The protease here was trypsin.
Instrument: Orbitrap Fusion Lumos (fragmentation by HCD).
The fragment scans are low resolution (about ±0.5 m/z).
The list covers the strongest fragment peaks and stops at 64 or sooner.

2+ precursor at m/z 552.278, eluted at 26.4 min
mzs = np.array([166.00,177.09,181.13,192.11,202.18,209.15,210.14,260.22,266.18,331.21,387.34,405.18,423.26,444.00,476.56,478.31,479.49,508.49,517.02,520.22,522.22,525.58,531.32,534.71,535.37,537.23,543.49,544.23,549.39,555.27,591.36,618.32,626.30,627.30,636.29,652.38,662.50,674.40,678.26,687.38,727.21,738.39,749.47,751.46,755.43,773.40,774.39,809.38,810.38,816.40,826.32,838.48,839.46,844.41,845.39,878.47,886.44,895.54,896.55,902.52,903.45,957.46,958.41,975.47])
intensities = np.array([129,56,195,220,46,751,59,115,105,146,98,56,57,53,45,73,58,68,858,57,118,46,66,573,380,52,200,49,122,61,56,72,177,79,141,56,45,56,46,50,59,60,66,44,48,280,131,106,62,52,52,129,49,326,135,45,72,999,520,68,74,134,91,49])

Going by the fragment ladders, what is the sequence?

The precursor sits at m/z 552.278 with charge 2+, so the neutral mass is 1102.541 Da.

We read the y series from the C-terminus, starting from water plus a proton (19.018):
y2 260.22: +241.20 = a mass that would fit K/Q + L/I
y3 331.21: +70.99 = A
y4 478.31: +147.10 = F
y5 549.39: +71.08 = A
y7 751.46: +202.07 = a mass that would fit A + M, or C + V, or D + S, or T + T
y8 838.48: +87.02 = S
y9 895.54: +57.06 = G
From the final y ion to the whole peptide (MH+): 208.01 = a mass that would fit A + H

b ladder as read from the N-terminus, with a proton (1.007) as the base:
b2 209.15: +208.14 = a mass that would fit A + H
b3 266.18: +57.03 = G
b? 555.27: +289.09 = a mass that would fit C + W
b? 626.30: +71.03 = A
b? 773.40: +147.10 = F
b? 844.41: +71.01 = A
b? 957.46: +113.05 = L/I
Beyond the last b ion, up to the whole peptide (MH+, less water): 128.08 = K/Q

Result: <208.14>GS<202.07>AFAL(K/Q), incomplete where a mass is shown. Mass does not tell L from I, so L stands for either.

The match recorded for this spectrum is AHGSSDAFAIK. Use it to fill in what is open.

208.14 = AH (calculated 208.096)
202.07 = SD (calculated 202.059)
Its calculated mass is 1102.541 Da, and the precursor gives 1102.541.

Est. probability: 99%
Peak labels: 260.22 = y2 +IK | 331.21 = y3 +A | 478.31 = y4 +F | 549.39 = y5 +A | 751.46 = y7 +SD | 838.48 = y8 +S | 895.54 = y9 +G | 517.02 = y10++ +H | 209.15 = b2 +AH | 266.18 = b3 +G | 555.27 = b6 +SSD | 626.30 = b7 +A | 773.40 = b8 +F | 387.34 = b8++ | 844.41 = b9 +A | 957.46 = b10 +I | 878.47 = y9-NH3 | 192.11 = b2-NH3 | 537.23 = b6-H2O | 755.43 = b8-H2O | 826.32 = b9-H2O | 181.13 = a2 | 816.40 = a9 | 543.49 = parent-H2O++ | 627.30 = b7 M+1 | 774.39 = b8 M+1 | 839.46 = y8 M+1 | 845.39 = b9 M+1 | 896.55 = y9 M+1 | 958.41 = b10 M+1